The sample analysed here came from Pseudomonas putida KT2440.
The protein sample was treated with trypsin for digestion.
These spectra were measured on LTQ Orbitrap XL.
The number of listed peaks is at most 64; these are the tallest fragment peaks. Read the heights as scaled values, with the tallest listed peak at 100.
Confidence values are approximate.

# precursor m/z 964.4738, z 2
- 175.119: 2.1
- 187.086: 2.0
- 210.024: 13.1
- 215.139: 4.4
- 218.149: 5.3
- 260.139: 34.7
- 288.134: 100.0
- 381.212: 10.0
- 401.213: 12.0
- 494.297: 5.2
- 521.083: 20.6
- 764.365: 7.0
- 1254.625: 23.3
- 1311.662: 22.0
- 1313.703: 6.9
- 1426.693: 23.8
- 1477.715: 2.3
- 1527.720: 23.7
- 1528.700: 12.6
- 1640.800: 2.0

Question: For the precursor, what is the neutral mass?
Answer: Evaluating 2 × (m/z − 1.00728) gives 1926.933 Da.

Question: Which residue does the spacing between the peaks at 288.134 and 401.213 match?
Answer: A gap of 113.079 fits leucine or isoleucine (L/I), residue mass 113.084.

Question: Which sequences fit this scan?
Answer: TWITN[Deamidated]GPDANTYVIYAK, near certain

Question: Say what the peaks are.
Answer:
m/z 218.15: y2 +AK
m/z 381.21: y3 +Y
m/z 494.30: y4 +I
m/z 1254.63: y11
m/z 1311.66: y12 +G
m/z 1426.69: y13 +N[Deamidated]
m/z 1527.72: y14 +T
m/z 764.37: y14²⁺
m/z 1640.80: y15 +I
m/z 288.13: b2 +TW
m/z 401.21: b3 +I
m/z 260.14: a2
m/z 215.14: internal IT

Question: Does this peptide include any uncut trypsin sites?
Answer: Missed sites: 0.